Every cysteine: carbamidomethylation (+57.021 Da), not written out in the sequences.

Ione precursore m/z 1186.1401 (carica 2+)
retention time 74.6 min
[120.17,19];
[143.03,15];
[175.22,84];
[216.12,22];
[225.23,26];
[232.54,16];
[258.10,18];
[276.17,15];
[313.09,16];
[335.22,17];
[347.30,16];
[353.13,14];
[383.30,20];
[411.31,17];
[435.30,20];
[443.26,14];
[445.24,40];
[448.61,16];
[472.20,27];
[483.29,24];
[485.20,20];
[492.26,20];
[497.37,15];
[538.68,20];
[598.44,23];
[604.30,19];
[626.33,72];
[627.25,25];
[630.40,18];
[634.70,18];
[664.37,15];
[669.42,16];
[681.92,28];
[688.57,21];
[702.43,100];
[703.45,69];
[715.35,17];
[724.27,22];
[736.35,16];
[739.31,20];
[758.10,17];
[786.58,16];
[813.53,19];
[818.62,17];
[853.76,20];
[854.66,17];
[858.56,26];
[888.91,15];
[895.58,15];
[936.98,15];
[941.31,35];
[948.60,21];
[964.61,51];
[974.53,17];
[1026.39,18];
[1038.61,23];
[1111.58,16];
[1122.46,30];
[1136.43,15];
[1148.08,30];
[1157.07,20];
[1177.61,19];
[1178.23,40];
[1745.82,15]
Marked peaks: 702.43 -> y6+, 175.22 -> y1+, 626.33 -> b5+, 445.24 -> y4+, 627.25 -> b5+ iso1, 598.44 -> a5+, 948.60 -> b9-H2O+, 383.30 -> b3+, 497.37 -> b4+, 1745.82 -> y17+, 895.58 -> b8+
Best candidate: RIINEPTAAALAYGLDKEVGNR (90%)
Modifications: none
Matched intensity: 27%
Cleavages seen: 7 of 21
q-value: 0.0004
Measured neutral mass: 2370.266 Da

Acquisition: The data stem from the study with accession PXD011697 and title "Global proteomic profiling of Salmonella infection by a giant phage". Conditions of this sample: organism: Salmonella enterica serovar Typhimurium; material: cells; medium: M9CA medium with glucose. The enzyme used for digestion was trypsin. Instrument | Orbitrap Fusion Lumos. Fragment tolerance: 0.5 m/z.